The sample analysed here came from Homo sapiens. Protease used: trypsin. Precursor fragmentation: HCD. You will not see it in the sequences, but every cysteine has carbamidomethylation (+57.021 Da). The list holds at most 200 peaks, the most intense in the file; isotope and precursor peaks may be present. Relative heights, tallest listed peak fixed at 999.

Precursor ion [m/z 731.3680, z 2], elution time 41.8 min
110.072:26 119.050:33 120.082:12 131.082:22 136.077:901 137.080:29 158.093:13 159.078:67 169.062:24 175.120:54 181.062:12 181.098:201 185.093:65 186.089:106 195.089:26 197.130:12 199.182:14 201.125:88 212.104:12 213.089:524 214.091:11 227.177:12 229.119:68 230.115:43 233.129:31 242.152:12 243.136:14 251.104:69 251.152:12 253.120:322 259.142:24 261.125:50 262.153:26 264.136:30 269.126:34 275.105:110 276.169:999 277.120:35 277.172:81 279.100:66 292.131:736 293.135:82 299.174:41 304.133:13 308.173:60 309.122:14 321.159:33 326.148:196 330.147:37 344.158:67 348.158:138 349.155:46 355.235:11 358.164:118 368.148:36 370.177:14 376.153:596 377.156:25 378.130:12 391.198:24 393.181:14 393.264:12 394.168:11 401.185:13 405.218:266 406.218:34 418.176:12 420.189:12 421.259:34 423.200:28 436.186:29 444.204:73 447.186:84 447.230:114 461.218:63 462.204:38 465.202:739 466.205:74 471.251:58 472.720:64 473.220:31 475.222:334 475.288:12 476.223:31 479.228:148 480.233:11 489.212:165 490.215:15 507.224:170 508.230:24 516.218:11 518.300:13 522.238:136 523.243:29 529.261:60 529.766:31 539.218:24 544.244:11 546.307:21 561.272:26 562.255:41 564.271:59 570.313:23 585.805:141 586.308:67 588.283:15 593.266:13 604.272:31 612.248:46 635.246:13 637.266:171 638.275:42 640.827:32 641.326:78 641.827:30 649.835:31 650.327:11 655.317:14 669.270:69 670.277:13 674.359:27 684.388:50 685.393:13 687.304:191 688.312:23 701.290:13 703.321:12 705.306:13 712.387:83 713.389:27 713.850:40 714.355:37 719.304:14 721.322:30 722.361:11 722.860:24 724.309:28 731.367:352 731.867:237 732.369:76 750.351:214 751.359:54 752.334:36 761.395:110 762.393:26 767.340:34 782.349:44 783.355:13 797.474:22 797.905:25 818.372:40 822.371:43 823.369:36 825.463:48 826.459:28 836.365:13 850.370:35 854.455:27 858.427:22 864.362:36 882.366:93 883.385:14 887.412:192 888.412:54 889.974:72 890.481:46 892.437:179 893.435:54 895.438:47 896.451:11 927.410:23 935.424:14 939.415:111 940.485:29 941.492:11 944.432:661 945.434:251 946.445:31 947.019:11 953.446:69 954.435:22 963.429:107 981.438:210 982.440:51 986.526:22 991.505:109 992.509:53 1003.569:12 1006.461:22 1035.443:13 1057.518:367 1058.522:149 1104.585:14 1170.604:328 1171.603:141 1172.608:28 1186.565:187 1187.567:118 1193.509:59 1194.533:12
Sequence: YQLLGHIDMDTR, probability 0.99
PTMs: none; Chemical formula: C63H100N18O20S; Explained intensity: 50%; Bonds covered: 11 of 11; Protein match: Cytoplasmic dynein 2 heavy chain 1 (DYNC2H1, Q8NCM8); Protein positions: 2016-2027; Neutral mass: 1460.721 Da; Order not shown by the fragments: none
Fragment ions:
175.12 → y1
276.17 → y2
391.20 → y3
522.24 → y4
637.27 → y5
750.35 → y6
887.41 → y7
944.43 → y8
472.72 → y8²⁺
1057.52 → y9
529.26 → y9²⁺
1170.60 → y10
585.81 → y10²⁺
649.84 → y11²⁺
292.13 → b2
405.22 → b3
518.30 → b4
712.39 → b6
825.46 → b7
1186.57 → b10
158.09 → y1-NH3
259.14 → y2-NH3
927.41 → y8-NH3
640.83 → y11-H2O²⁺
641.33 → y11-NH3²⁺
275.11 → b2-NH3
264.14 → a2
684.39 → a6
797.47 → a7
722.36 → precursor-H2O²⁺
722.86 → precursor-NH3²⁺
731.37 → precursor²⁺
195.09 → internal GH
199.18 → internal LL-CO
201.13 → internal ID-CO
227.18 → internal LL
229.12 → internal ID
242.15 → internal QL
251.15 → internal HI
308.17 → internal LGH
355.24 → internal QLL
421.26 → internal LLGH
423.20 → internal GHID
110.07 → imm(H)
136.08 → imm(Y)
137.08 → imm(Y) iso1
277.17 → y2 iso1
293.14 → b2 iso1
406.22 → b3 iso1
473.22 → y8²⁺ iso1
523.24 → y4 iso1
529.77 → y9²⁺ iso1
586.31 → y10²⁺ iso1
641.83 → y11-NH3²⁺ iso1
685.39 → a6 iso1
713.39 → b6 iso1
731.87 → precursor²⁺ iso1
732.37 → precursor²⁺ iso2
751.36 → y6 iso1
826.46 → b7 iso1
888.41 → y7 iso1
945.43 → y8 iso1
946.45 → y8 iso2
1058.52 → y9 iso1
1171.60 → y10 iso1
1172.61 → y10 iso2
1187.57 → b10 iso1